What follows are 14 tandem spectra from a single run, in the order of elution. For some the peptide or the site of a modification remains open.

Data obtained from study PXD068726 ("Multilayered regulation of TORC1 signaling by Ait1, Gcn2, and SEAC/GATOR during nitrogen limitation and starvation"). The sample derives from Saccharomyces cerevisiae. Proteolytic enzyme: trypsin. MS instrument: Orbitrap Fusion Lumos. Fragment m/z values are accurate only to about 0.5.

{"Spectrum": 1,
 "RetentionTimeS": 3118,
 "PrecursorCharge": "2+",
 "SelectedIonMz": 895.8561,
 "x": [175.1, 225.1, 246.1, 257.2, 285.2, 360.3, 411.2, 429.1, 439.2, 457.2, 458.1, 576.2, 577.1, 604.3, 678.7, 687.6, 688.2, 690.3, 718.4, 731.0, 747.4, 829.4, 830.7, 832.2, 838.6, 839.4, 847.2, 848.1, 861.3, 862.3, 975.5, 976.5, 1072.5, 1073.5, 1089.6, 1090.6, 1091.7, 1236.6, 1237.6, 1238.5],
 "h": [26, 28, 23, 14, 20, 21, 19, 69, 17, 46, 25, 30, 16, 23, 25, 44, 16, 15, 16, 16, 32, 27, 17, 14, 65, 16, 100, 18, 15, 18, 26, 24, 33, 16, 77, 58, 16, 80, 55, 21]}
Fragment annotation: 175.1 is y1 | 246.1 is y2 | 360.3 is y3 | 690.3 is y6 | 747.4 is y7 | 975.5 is y9 | 1089.6 is y10 | 1236.6 is y11 | 687.6 is y12²⁺ | 731.0 is y13²⁺ | 1072.5 is y10-NH3 | 457.2 is b4-H3PO4 | 604.3 is b5-H3PO4 | 718.4 is b6-H3PO4 | 847.2 is prec-H3PO4²⁺ | 1073.5 is y10-NH3 M+1 | 1090.6 is y10 M+1 | 1237.6 is y11 M+1
Peptide call: S[Phospho]YSHFNNNGSNENAR (leaning, 75%); else SYS[Phospho]HFNNNGSNENAR (doubtful, 25%)
Neutral mass: 1789.698 Da

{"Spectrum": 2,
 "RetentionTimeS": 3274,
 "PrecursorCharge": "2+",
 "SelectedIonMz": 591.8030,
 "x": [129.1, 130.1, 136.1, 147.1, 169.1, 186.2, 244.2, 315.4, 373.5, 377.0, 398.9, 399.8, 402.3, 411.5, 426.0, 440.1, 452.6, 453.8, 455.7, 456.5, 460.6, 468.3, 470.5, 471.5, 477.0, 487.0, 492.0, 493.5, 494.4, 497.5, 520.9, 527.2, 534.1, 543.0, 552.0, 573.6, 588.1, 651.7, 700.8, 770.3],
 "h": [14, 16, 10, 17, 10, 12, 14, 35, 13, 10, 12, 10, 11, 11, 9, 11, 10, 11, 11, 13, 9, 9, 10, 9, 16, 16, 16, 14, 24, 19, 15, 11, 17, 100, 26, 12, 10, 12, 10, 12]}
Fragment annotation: 147.1 is y1 | 315.4 is y3 | 402.3 is y4 | 130.1 is y1-NH3 | 377.0 is b3-H2O | 129.1 is a1 or y1-H2O | 770.3 is b8-H3PO4 or y8-H2O | 543.0 is prec-H3PO4²⁺
Peptide call: RS[Phospho]ASISVSPAK (doubtful, 35%); else RSAS[Phospho]ISVSPAK (doubtful, 30%); else RSASISVS[Phospho]PAK (doubtful, 20%); else RSASIS[Phospho]VSPAK (doubtful, 10%)
Neutral mass: 1181.591 Da

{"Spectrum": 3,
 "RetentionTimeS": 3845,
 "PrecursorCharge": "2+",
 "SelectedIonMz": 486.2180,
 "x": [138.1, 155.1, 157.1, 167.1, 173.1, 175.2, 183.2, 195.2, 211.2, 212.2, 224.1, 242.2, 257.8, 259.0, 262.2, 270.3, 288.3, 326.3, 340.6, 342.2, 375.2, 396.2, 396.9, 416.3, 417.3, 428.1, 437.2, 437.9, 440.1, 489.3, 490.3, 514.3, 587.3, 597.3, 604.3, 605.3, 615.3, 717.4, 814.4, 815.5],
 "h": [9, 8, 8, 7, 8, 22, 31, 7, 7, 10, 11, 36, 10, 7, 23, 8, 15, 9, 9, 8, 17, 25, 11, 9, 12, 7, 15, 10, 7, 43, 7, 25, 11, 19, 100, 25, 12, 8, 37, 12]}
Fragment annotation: 175.2 is y1 | 262.2 is y2 | 375.2 is y3 | 489.3 is y4 | 604.3 is y5 | 717.4 is y6 | 597.3 is b5 | 587.3 is y5-NH3 | 270.3 is b3-H3PO4 | 157.1 is b2-H3PO4 or y1-H2O | 437.2 is prec-H3PO4²⁺ | 490.3 is y4 M+1 | 605.3 is y5 M+1
Peptide call: S[Phospho]SIDNISR (tentative, 50%); else SS[Phospho]IDNISR (tentative, 45%)
Neutral mass: 970.421 Da

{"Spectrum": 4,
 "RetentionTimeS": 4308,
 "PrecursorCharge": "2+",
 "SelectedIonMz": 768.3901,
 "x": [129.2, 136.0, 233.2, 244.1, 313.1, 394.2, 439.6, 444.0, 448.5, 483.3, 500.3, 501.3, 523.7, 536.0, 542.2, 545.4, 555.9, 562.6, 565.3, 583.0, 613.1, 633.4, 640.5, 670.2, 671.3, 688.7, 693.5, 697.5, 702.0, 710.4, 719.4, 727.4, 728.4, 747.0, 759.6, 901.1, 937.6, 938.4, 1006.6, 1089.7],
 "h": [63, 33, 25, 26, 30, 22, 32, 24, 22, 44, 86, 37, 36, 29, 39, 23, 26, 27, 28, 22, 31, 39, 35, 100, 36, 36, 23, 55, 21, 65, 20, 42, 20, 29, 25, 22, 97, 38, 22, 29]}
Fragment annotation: 500.3 is y5 | 613.1 is y6 | 727.4 is y7 | 937.6 is y9 | 1006.6 is y10-H3PO4 | 313.1 is b3-H2O | 719.4 is prec-H3PO4²⁺ | 759.6 is prec-H2O²⁺ | 728.4 is y7 M+1 | 938.4 is y9 M+1
Peptide call: KTTTS[Phospho]PINIPGGNR (leaning, 65%); else KTT[Phospho]TSPINIPGGNR (doubtful, 10%); else KT[Phospho]TTSPINIPGGNR (doubtful, 10%); else KTTT[Phospho]SPINIPGGNR (doubtful, 5%)
Neutral mass: 1534.766 Da

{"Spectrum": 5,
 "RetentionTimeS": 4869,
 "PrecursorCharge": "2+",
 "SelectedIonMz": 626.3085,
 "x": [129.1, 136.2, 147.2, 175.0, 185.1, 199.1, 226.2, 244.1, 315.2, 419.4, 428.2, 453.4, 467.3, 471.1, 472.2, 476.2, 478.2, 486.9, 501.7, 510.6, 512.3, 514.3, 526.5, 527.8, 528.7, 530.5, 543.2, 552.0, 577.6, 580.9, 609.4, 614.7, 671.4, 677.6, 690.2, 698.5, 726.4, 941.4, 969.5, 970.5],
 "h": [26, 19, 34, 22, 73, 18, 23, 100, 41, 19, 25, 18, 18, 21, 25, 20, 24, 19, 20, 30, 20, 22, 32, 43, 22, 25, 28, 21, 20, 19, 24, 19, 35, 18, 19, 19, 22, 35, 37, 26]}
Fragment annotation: 147.2 is y1 | 244.1 is y2 | 315.2 is y3 | 428.2 is y4 | 671.4 is y7 | 467.3 is b4 | 129.1 is y1-H2O | 226.2 is y2-H2O | 941.4 is y10-H3PO4 | 527.8 is y11-H3PO4²⁺ | 726.4 is b8-H3PO4 | 185.1 is a2 | 577.6 is prec-H3PO4²⁺
Peptide call: VLS[Phospho]SNGGEIAPK (tentative, 60%); else VLSS[Phospho]NGGEIAPK (tentative, 40%)
Neutral mass: 1250.602 Da

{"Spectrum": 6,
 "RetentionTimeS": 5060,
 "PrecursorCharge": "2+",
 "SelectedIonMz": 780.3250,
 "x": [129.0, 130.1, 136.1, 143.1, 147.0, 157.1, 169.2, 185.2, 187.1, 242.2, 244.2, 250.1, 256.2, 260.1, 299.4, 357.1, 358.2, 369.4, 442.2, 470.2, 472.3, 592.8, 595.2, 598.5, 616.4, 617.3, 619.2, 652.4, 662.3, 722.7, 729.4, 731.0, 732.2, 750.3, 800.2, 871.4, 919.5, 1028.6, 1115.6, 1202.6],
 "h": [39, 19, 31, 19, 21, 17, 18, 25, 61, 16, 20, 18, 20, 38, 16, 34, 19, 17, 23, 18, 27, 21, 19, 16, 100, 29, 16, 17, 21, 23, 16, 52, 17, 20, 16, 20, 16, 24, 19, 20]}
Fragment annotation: 147.0 is y1 | 616.4 is y6 | 729.4 is y7 | 129.0 is y1-H2O | 357.1 is y3-H2O | 1028.6 is y10-H3PO4 | 1115.6 is y11-H3PO4 | 242.2 is b2-H2O or y2-H2O | 260.1 is b2 or y2 | 617.3 is y6 M+1
Peptide call: VC[Carbamidomethyl]SSDS[Phospho]DLPGSDIK (tentative, 50%); else VC[Carbamidomethyl]SS[Phospho]DSDLPGSDIK (doubtful, 35%); else VC[Carbamidomethyl]S[Phospho]SDSDLPGSDIK (doubtful, 10%)
Neutral mass: 1558.635 Da

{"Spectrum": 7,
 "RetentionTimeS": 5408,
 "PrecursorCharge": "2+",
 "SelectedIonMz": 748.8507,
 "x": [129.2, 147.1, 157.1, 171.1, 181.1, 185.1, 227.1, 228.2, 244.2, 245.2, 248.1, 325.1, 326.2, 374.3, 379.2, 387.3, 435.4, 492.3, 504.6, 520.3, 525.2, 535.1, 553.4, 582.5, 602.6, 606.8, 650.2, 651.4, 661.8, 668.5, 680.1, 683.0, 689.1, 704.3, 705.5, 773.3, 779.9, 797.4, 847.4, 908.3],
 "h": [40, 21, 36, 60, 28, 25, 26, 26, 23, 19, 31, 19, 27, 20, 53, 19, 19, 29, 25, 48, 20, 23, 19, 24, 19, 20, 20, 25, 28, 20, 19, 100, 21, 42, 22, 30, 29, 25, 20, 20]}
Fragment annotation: 147.1 is y1 | 248.1 is y2 | 379.2 is y3 | 492.3 is y4 | 704.3 is y6 | 171.1 is b2 | 129.2 is y1-H2O | 387.3 is y7-H3PO4²⁺ | 705.5 is y6 M+1
Peptide call: VALNNNS[Phospho]PDIMTK (confident, 99%)
Modified residues: phosphorylation on S7 | Chemical formula: C59H102N17O24PS | Cleavages seen: 6 of 12 | Neutral mass: 1495.687 Da | Order taken from the database: V1-A2, L3-S7, P8-D9

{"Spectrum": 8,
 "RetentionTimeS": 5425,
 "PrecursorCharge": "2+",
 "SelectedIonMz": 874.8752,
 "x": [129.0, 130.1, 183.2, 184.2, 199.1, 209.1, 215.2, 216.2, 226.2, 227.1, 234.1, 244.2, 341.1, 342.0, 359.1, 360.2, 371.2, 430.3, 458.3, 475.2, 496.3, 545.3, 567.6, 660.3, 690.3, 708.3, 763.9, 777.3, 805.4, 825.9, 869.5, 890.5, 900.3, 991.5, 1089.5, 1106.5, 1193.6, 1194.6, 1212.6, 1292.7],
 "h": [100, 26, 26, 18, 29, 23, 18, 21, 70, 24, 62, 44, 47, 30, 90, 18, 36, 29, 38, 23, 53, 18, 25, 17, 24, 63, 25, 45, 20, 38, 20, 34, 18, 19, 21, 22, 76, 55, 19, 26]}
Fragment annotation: 234.1 is y2 | 496.3 is y4 | 708.3 is y6 | 1089.5 is y9 | 244.2 is b2 | 359.1 is b3 | 458.3 is b4 | 545.3 is b5 | 660.3 is b6 | 129.0 is y1-H2O | 690.3 is y6-H2O | 777.3 is y7-H3PO4 | 890.5 is y8-H3PO4 | 991.5 is y9-H3PO4 | 1106.5 is y10-H3PO4 | 1193.6 is y11-H3PO4 | 1292.7 is y12-H3PO4 | 226.2 is b2-H2O | 341.1 is b3-H2O | 430.3 is a4 | 216.2 is a2 or y2-H2O | 825.9 is prec-H3PO4²⁺ | 360.2 is b3 M+1 | 1194.6 is y11-H3PO4 M+1
Peptide call: DKDVSDTLS[Phospho]PDFDSK (fairly confident, 95%)
Modified residues: phosphorylation on S9 | Chemical formula: C70H110N17O33P | Cleavages seen: 8 of 14 | Neutral mass: 1747.736 Da | Order taken from the database: D1-K2, T7-S9, P10-D11, F12-D13, S14-K15

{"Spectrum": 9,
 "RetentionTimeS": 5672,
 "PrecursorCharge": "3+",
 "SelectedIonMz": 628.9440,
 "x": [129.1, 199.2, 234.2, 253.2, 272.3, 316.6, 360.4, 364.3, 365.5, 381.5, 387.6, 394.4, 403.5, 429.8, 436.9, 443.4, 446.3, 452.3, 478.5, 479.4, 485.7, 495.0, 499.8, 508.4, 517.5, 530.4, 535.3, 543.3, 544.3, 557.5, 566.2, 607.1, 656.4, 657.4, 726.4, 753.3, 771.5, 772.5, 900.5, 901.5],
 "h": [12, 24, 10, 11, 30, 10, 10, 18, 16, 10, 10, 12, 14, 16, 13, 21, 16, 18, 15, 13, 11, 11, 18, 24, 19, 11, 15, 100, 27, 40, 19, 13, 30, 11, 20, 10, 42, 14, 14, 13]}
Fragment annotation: 446.3 is y4 | 543.3 is y5 | 656.4 is y6 | 771.5 is y7 | 499.8 is y9²⁺ | 557.5 is b9²⁺ | 535.3 is b5-H3PO4 | 452.3 is b8-H3PO4²⁺ | 566.2 is b10-H3PO4²⁺ | 272.3 is b2 or y5²⁺ | 544.3 is y5 M+1 | 657.4 is y6 M+1 | 772.5 is y7 M+1
Peptide call: DRS[Phospho]HGSS[Phospho]NIDLPASLR (tentative, 50%); else DRS[Phospho]HGS[Phospho]SNIDLPASLR (doubtful, 30%); else DRSHGS[Phospho]S[Phospho]NIDLPASLR (doubtful, 20%)
Neutral mass: 1883.810 Da

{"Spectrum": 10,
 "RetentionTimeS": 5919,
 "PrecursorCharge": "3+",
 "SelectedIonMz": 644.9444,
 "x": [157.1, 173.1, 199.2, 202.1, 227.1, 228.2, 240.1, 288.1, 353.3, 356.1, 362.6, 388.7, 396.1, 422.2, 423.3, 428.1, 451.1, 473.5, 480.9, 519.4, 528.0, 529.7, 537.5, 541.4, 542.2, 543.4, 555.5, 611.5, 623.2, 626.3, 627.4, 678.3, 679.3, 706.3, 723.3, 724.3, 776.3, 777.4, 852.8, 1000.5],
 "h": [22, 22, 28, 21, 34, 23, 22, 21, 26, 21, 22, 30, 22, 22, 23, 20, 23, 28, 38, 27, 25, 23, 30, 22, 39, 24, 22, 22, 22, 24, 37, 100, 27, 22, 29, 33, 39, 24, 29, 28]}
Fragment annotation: 356.1 is y2 | 542.2 is y4 | 776.3 is y6 | 388.7 is y6²⁺ | 202.1 is b2 | 627.4 is b11²⁺ | 157.1 is y1-H2O | 678.3 is y6-H3PO4 | 480.9 is b9-H3PO4²⁺ | 288.1 is a3 | 529.7 is b9²⁺ or y9-H2O²⁺
Peptide call: NSNNS[Phospho]FLNSVPHSVT[Phospho]R (tentative, 50%); else NS[Phospho]NNSFLNSVPHSVT[Phospho]R (doubtful, 10%); else NSNNSFLNS[Phospho]VPHSVT[Phospho]R (doubtful, 10%); else NSNNS[Phospho]FLNSVPHS[Phospho]VTR (doubtful, 10%)
Neutral mass: 1931.811 Da

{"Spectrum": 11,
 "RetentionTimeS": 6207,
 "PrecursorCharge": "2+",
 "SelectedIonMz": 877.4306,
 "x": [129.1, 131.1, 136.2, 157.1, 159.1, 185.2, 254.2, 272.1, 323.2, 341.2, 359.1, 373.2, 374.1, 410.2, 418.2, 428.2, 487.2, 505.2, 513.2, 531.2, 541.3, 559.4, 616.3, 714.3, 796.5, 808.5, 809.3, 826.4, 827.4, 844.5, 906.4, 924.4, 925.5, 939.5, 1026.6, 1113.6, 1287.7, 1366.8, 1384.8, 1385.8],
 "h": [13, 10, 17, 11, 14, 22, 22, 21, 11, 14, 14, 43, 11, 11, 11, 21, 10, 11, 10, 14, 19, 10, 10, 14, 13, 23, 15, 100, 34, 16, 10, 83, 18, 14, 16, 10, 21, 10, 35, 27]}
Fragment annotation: 373.2 is y3 | 714.3 is y6 | 924.4 is y8 | 159.1 is b2 | 272.1 is b3 | 157.1 is y1-H2O | 616.3 is y6-H3PO4 | 826.4 is y8-H3PO4 | 906.4 is y8-H2O | 939.5 is y9-H3PO4 | 1026.6 is y10-H3PO4 | 1113.6 is y11-H3PO4 | 1287.7 is y13-H3PO4 | 1384.8 is y14-H3PO4 | 254.2 is b3-H2O | 131.1 is a2 | 341.2 is a4 | 428.2 is a5 | 374.1 is y3 M+1 | 925.5 is y8 M+1 | 1385.8 is y14-H3PO4 M+1
Peptide call: SAIPSSSSLPLSSS[Phospho]PTR (fairly confident, 85%); else SAIPSSSSLPLSS[Phospho]SPTR (doubtful, 5%); else SAIPSSSSLPLS[Phospho]SSPTR (doubtful, 5%)
Modified residues: phosphorylation on S14 | Chemical formula: C70H121N20O30P | Cleavages seen: 5 of 16 | Neutral mass: 1752.847 Da | Order taken from the database: S1-A2, P4-L9, P10-L11, S12-S14, P15-R17

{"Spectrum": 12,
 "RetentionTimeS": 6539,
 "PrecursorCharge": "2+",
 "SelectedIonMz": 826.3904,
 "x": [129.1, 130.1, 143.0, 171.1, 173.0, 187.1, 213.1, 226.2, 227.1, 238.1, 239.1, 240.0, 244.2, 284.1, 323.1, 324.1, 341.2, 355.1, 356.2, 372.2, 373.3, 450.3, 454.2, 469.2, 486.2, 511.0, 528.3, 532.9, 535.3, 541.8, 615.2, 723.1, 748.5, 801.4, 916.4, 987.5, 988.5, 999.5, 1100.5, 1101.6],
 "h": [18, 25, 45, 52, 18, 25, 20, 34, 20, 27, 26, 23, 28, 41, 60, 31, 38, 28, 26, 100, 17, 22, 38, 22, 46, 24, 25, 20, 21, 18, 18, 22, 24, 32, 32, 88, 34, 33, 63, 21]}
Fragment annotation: 372.2 is y3 | 486.2 is y4 | 615.2 is y5 | 801.4 is y7 | 916.4 is y8 | 987.5 is y9 | 1100.5 is y10 | 171.1 is b2 | 129.1 is y1-H2O | 130.1 is y1-NH3 | 355.1 is y3-NH3 | 469.2 is y4-NH3 | 541.8 is y10-H2O²⁺ | 341.2 is b4-H3PO4 | 454.2 is b5-H3PO4 | 143.0 is a2 | 244.2 is a3 | 373.3 is y3 M+1 | 988.5 is y9 M+1 | 1101.6 is y10 M+1
Peptide call: AVTS[Phospho]IIADADENPQK (leaning, 65%); else AVT[Phospho]SIIADADENPQK (doubtful, 30%)
Neutral mass: 1650.766 Da

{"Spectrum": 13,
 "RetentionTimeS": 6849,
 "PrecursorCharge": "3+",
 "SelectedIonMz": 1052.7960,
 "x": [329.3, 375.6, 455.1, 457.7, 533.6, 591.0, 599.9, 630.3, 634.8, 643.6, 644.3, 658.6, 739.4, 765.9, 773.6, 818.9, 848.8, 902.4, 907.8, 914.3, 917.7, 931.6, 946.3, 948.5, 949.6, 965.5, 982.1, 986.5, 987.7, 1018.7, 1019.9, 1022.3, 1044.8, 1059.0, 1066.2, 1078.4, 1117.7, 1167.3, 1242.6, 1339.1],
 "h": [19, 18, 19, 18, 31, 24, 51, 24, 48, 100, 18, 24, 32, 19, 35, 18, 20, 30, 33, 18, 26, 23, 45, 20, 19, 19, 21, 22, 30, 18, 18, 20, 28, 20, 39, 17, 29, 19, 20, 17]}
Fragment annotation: 630.3 is b5 | 599.9 is b10²⁺ | 643.6 is b11²⁺ | 773.6 is b13²⁺ | 1117.7 is b20²⁺ | 329.3 is y3-H3PO4 | 946.3 is b8 or b17²⁺
Peptide call: TRNEENTTHDSLFSSTADLNLSS[Phospho]ES[Phospho]LK (doubtful, 10%); else TRNEENTTHDSLFSS[Phospho]TADLNLS[Phospho]SESLK (doubtful, 10%); else TRNEENTTHDSLFS[Phospho]STADLNLS[Phospho]SESLK (doubtful, 10%); else TRNEENTTHDSLFSSTADLNLS[Phospho]SES[Phospho]LK (doubtful, 5%)
Neutral mass: 3155.366 Da

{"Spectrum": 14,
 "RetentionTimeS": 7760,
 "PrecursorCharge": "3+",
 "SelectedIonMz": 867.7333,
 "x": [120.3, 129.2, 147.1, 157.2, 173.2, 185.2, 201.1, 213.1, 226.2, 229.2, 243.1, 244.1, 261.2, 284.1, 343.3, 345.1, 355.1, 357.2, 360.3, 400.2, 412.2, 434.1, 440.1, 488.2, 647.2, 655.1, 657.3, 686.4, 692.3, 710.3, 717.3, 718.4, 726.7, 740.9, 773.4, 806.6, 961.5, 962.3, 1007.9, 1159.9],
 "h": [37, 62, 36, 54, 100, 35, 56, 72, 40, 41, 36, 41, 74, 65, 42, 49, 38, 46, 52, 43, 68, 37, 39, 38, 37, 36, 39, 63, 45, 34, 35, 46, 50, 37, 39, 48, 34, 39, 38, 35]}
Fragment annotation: 147.1 is y1 | 261.2 is y2 | 360.3 is y3 | 488.2 is y4 | 717.3 is y6 | 961.5 is y8 | 201.1 is b2 | 692.3 is b6 | 129.2 is y1-H2O | 243.1 is y2-H2O | 173.2 is a2 | 120.3 is imm F
Peptide call: SIFSQEVVELPDS[Phospho]EDETQQVNK (leaning, 80%); else SIFS[Phospho]QEVVELPDSEDETQQVNK (doubtful, 5%)
Neutral mass: 2600.178 Da